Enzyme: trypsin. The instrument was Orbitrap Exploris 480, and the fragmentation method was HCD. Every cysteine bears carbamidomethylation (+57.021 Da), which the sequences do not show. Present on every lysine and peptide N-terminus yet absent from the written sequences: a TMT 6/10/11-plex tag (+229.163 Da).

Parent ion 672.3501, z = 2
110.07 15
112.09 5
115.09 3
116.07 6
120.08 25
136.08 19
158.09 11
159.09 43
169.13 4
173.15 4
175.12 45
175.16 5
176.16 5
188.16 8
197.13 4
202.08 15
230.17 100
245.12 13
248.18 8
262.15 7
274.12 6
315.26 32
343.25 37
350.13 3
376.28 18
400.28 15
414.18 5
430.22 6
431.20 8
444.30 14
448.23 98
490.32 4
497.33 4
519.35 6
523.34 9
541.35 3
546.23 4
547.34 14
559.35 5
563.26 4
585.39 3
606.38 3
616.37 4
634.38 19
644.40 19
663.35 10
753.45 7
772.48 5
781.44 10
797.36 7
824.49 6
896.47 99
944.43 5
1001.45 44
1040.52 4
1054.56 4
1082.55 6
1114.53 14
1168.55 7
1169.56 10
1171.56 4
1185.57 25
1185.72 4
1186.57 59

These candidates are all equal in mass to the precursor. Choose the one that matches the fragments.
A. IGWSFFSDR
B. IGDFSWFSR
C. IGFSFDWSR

The answer is IGFSFDWSR, option C. Ion types: b and y; matched: 6 for A, 7 for B and 14 for C.

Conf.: firm, 99%
Fragment matches: 230.17 = tag ion; 896.47 = b6; 448.23 = y3; 175.12 = y1; 1001.45 = y8; 159.09 = W immonium; 343.25 = b1; 315.26 = a1; 120.08 = F immonium; 634.38 = b4; 400.28 = b2; 547.34 = b3; 245.12 = y2-NH3; 158.09 = y1-NH3; 781.44 = b5; 663.35 = p-H2O++; 431.20 = y3-NH3; 262.15 = y2; 797.36 = y6; 753.45 = a5; 274.12 = int. WS; 519.35 = a3; 430.22 = y3-H2O; 1082.55 = b7; 944.43 = y7; 112.09 = R-NH3 immonium; 1054.56 = a7; 546.23 = y4-NH3; 616.37 = b4-H2O; 563.26 = y4; 350.13 = int. SFD; 606.38 = a4